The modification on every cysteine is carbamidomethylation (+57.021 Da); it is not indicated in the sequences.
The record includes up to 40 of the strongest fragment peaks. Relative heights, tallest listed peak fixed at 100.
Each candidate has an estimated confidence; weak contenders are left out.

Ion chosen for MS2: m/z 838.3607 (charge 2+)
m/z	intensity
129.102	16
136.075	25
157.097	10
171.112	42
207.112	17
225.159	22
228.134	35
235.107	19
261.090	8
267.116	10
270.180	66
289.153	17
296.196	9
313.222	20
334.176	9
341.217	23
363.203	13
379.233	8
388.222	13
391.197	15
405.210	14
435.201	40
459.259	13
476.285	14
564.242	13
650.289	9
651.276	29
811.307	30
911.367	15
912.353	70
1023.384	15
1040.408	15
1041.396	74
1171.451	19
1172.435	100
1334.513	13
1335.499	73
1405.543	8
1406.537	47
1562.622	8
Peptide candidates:
* IGVAYMETCSQ(deam)CQK (95%)
Elemental formula: C68H110N18O25S3 | Calculated monoisotopic mass: 1674.7052 Da | Mass error: +1.0 ppm | Intensity explained: 79% | Residues whose order the peaks leave open: C12-K14
Annotated peaks:
129.102 y1-H2O
136.075 imm Y
157.097 internal-GV
171.112 b2
207.112 internal-AY-CO
228.134 internal-GVA
235.107 internal-AY
261.090 internal-ME
270.180 b3
313.222 a4
334.176 internal-VAY
341.217 b4
391.197 internal-GVAY
435.201 y3
564.242 y4
651.276 y5
811.307 y6
912.353 y7
1023.384 y8-H2O
1041.396 y8
1172.435 y9
1335.499 y10
1406.537 y11
1562.622 y13

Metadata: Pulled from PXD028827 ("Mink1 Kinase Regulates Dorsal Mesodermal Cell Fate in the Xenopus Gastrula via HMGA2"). Sample: Xenopus tropicalis. Sample details: material: whole embryo lysate, soluble fraction; genotype: mink1 crispant; treatment: Cas9 with mink1 sgRNA injection; time: stage 10. Instrument of acquisition: LTQ Orbitrap Elite.